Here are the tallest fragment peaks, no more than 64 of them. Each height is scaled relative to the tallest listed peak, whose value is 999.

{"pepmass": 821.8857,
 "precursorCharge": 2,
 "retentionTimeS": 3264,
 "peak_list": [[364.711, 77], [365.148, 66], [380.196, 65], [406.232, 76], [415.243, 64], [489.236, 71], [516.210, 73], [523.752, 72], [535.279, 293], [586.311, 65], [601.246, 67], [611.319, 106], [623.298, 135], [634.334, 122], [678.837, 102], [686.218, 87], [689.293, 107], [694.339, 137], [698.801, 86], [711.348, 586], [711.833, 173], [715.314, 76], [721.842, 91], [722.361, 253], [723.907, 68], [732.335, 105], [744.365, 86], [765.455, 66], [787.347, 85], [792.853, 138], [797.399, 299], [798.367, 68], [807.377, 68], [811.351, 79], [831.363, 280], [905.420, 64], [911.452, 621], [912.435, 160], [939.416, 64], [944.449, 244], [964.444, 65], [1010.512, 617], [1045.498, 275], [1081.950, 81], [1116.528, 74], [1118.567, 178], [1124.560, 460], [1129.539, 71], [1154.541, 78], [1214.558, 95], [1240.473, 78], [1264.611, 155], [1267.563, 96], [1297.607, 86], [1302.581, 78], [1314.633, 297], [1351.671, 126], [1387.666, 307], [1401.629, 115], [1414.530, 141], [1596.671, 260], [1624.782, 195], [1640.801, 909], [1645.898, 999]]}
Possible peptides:
  AEQW[+3.9949]NVNYVETSAK, 90%
PTMs: oxidation to kynurenine on W4; Molecular formula: C71H107N19O26; Error: -4.0 ppm; Intensity explained: 28%; Bond coverage: 9 of 13; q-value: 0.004; Taxon: Homo sapiens; Precursor neutral mass: 1641.757 Da; Order taken from the database: A1-E2, T11-K14
Annotation:
406.232 y_4
535.279 y_5
634.334 y_6
797.399 y_7
911.452 y_8
1010.512 y_9
1124.560 y_10
1314.633 y_11
721.842 y_12(2+)
732.335 b_6
1297.607 y_11-NH3
715.314 b_6-NH3

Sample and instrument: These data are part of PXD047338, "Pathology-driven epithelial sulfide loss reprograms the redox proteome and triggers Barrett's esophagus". This one is from Homo sapiens. Conditions of this sample: material: esophageal biopsy. Protein digestion was performed with trypsin. The instrument used was timsTOF Pro 2.